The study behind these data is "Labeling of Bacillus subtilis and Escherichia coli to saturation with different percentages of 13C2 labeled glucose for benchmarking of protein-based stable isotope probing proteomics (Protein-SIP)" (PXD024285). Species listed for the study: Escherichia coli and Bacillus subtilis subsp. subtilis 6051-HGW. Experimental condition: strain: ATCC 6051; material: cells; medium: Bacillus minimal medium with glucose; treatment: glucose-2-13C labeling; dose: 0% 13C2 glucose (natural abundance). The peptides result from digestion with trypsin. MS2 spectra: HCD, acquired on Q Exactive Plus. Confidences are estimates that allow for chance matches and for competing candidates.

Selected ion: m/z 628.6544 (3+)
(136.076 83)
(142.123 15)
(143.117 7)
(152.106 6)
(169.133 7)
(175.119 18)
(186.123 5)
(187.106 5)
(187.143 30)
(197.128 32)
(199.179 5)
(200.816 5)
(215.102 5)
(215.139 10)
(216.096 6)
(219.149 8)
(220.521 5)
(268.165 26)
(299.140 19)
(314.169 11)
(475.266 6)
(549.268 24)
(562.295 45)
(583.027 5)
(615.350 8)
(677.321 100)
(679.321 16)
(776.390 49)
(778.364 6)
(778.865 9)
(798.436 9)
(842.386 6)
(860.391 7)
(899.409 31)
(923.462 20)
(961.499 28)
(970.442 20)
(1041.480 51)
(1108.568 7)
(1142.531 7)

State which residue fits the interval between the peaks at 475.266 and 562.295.
Spacing 87.029 -> serine (S), residue mass 87.032.

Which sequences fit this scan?
VDVVKGEAYFVDSNSVR
Confidence in the match: 99%
Other candidates: none

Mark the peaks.
y1+ = 175.119; y4+ = 475.266; y5+ = 562.295; y6+ = 677.321; y7+ = 776.390; y8+ = 923.462; b2+ = 215.102; b3+ = 314.169; b8+ = 798.436; b9+ = 961.499; b10+ = 1108.568; a2+ = 187.106; internal-KG = 186.123; immonium Y = 136.076

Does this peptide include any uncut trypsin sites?
Cleavage was missed after K5, for a total of 1.

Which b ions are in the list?
b2, b3, b8, b9 and b10.